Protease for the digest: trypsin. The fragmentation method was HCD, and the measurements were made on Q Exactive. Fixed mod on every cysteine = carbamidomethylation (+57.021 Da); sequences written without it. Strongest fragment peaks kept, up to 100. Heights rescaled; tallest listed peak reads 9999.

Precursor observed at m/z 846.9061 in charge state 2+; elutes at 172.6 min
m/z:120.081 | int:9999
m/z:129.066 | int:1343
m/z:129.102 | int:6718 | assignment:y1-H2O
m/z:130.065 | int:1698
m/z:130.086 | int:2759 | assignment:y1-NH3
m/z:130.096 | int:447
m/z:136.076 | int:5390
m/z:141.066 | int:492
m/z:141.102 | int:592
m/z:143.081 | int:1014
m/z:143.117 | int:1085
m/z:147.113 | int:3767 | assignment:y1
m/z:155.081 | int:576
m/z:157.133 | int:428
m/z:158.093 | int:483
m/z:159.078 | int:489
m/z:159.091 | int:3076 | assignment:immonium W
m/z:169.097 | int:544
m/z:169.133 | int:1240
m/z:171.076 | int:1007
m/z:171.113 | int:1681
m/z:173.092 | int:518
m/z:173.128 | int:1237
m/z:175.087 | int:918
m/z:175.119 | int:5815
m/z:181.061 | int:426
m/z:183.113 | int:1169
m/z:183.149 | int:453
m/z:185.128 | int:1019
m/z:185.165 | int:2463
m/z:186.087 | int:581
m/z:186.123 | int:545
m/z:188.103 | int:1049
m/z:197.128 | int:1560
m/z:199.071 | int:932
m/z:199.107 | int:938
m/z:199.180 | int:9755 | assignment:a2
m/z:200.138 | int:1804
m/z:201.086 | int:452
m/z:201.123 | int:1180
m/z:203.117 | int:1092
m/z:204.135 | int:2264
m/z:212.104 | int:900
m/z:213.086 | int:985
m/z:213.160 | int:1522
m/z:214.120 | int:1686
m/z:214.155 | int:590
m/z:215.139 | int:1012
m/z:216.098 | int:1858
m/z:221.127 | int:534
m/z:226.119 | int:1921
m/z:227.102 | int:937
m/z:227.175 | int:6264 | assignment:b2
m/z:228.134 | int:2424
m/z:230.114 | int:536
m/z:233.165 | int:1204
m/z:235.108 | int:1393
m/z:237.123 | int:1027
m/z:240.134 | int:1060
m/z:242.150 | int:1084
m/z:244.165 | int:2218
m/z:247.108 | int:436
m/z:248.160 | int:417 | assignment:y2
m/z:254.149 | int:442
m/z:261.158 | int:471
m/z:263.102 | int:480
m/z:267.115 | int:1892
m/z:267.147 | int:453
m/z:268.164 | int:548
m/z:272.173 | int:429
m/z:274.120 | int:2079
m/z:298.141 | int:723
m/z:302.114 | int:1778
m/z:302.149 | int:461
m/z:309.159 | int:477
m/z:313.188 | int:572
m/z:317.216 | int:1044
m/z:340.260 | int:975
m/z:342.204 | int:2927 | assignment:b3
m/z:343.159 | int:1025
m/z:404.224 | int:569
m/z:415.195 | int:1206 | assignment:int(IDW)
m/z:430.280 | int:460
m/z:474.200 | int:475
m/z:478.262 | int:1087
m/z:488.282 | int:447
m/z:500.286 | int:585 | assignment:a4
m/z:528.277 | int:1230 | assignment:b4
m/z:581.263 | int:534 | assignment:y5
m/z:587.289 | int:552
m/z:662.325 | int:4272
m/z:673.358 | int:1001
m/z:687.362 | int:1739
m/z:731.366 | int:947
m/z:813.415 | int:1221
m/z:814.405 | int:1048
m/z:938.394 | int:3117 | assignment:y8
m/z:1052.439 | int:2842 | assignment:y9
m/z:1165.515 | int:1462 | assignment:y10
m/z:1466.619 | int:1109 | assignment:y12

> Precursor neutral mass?
Mass (neutral) 1691.798 Da, computed as (m/z − 1.00728) × 2.

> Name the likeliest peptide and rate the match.
LIDWINPEMMDSTK (high)

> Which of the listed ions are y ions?
y1, y2, y5, y8, y9, y10 and y12.